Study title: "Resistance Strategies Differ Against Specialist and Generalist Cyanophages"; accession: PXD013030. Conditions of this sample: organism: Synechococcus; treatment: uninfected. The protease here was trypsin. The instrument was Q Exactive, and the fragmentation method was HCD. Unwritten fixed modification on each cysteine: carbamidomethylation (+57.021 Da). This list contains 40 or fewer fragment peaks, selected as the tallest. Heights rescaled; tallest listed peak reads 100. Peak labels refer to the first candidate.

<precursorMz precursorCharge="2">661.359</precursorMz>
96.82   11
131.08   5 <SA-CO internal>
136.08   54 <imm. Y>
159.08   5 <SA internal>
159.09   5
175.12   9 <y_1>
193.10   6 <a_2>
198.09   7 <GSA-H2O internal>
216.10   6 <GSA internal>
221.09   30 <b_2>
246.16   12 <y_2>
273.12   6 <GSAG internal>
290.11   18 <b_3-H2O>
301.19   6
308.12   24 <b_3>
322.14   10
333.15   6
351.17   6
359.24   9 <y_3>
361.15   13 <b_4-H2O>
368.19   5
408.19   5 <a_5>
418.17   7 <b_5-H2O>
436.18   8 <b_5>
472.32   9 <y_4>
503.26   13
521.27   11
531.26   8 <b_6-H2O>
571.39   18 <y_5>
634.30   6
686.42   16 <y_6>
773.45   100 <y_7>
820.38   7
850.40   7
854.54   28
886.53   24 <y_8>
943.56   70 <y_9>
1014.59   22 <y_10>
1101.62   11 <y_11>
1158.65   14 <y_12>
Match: YGSAGISDVLIAR - firm, 99%
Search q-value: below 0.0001 | Residues whose order the peaks leave open: none